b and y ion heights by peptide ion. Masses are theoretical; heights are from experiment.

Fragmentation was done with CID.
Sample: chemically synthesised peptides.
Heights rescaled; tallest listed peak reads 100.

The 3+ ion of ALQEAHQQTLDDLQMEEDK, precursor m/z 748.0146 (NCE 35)
262.140 11 y2
313.187 5 b3
325.666 1 b6(2+)
326.136 1 y5(2+)
389.696 2 b7(2+)
390.166 5 y6(2+)
391.182 19 y3
442.230 7 b4
446.708 4 y7(2+)
453.725 9 b8(2+)
504.249 37 b9(2+)
513.267 4 b5
520.225 38 y4
560.791 35 b10(2+)
561.735 8 y9(2+)
618.304 45 b11(2+)
650.326 6 b6
651.265 88 y5
668.800 10 y11(2+)
675.818 100 b12(2+)
732.830 84 y12(2+)
778.384 10 b7
779.324 80 y6
796.859 90 y13(2+)
861.909 57 b15(2+)
865.388 15 y14(2+)
892.408 64 y7
900.907 23 y15(2+)
906.443 21 b8
926.431 65 b16(2+)
965.428 47 y16(2+)
990.952 67 b17(2+)
1007.435 63 y8
1029.458 75 y17(2+)
1048.465 38 b18(2+)
1086.000 1 y18(2+)
1120.575 14 b10
1122.462 97 y9
1235.546 26 y10
1336.594 7 y11
1350.628 5 b12
1463.713 4 b13
1464.652 2 y12
1591.771 2 b14

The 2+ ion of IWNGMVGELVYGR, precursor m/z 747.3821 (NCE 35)
232.140 4 y2
300.171 13 b2
395.204 39 y3
414.214 5 b3
471.235 4 b4
494.272 22 y4
540.779 1 y10(2+)
597.800 4 y11(2+)
602.276 12 b5
607.356 19 y5
690.840 16 y12(2+)
701.344 28 b6
736.399 11 y6
758.365 1 b7
793.420 100 y7
887.408 7 b8
892.489 56 y8
1000.492 12 b9
1023.529 12 y9
1080.551 28 y10
1099.560 27 b10
1194.594 62 y11
1262.624 13 b11
1319.645 2 b12

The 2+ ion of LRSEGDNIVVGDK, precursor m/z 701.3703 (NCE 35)
262.140 7 y2
270.192 4 b2
319.161 41 y3
357.224 2 b3
418.230 59 y4
430.230 2 y8(2+)
443.225 8 b8(2+)
458.740 3 y9(2+)
486.267 15 b4
492.759 2 b9(2+)
517.298 28 y5
542.293 2 b10(2+)
543.289 2 b5
570.804 1 b11(2+)
628.318 2 b12(2+)
630.382 5 y6
644.828 5 y12(2+)
658.315 69 b6
744.425 51 y7
772.358 18 b7
859.452 2 y8
885.442 49 b8
916.473 19 y9
984.511 100 b9
1045.516 3 y10
1083.579 89 b10
1132.548 19 y11
1140.601 20 b11
1255.628 43 b12

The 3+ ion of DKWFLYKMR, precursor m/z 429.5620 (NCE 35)
175.119 9 y1
215.608 1 b3(2+)
217.631 3 y3(2+)
244.129 5 b2
289.142 6 b4(2+)
299.163 15 y4(2+)
306.159 31 y2
355.705 8 y5(2+)
429.239 1 y6(2+)
434.254 24 y3
491.263 3 b7(2+)
522.278 100 y7(2+)
556.784 3 b8(2+)
577.277 11 b4
586.326 6 y8(2+)
597.318 36 y4
690.361 9 b5
710.402 16 y5
853.424 3 b6
857.470 3 y6

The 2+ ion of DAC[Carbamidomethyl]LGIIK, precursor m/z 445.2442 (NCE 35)
147.113 9 y1
187.071 25 b2
260.197 18 y2
347.102 35 b3
352.212 44 y6(2+)
373.281 5 y3
387.731 7 y7(2+)
430.302 42 y4
460.186 7 b4
517.208 5 b5
543.386 64 y5
630.292 17 b6
703.417 100 y6
743.376 20 b7